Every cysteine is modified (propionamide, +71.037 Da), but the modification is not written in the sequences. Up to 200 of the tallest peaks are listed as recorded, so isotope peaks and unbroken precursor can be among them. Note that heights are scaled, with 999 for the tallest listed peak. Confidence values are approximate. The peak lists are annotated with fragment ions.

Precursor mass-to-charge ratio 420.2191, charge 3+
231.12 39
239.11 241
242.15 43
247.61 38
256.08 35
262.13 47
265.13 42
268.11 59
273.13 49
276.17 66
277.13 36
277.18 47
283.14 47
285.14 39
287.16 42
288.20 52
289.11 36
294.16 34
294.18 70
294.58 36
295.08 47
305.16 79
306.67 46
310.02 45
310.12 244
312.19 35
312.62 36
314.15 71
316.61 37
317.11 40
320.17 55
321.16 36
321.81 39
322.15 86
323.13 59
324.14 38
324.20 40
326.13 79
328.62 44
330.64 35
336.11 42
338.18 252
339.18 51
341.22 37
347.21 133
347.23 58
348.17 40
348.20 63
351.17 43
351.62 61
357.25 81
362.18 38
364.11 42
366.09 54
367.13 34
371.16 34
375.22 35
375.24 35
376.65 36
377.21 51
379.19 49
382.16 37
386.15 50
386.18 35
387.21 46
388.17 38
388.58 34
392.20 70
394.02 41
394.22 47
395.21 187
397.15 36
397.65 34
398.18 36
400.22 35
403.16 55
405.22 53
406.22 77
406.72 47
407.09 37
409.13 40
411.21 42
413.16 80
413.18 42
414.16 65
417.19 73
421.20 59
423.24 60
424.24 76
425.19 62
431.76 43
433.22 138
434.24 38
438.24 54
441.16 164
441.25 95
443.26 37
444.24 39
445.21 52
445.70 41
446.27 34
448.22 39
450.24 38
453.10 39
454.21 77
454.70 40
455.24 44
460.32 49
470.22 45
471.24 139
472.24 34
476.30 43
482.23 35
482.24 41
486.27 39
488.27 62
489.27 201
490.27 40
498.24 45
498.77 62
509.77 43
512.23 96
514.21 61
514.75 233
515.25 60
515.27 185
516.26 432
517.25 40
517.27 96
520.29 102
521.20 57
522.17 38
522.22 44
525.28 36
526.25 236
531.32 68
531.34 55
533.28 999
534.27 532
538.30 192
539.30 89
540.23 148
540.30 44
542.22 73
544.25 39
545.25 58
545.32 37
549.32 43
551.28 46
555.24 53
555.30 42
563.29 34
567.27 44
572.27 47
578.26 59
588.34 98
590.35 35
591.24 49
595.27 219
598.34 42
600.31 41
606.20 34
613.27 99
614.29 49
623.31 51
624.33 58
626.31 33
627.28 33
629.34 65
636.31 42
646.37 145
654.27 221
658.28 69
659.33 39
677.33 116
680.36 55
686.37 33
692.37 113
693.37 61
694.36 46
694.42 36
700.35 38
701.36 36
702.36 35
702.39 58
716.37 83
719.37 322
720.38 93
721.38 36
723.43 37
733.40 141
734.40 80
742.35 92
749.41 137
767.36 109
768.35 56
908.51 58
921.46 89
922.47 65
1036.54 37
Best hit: none found
Precursor neutral mass: 1257.635 Da

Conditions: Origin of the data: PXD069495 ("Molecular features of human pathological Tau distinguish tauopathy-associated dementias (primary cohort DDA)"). Source species: Homo sapiens. The sample: material: cerebral cortex; clinical group: chronic traumatic encephalopathy; extract: sarkosyl-insoluble fraction. The digest was prepared with trypsin. Spectra from timsTOF Pro.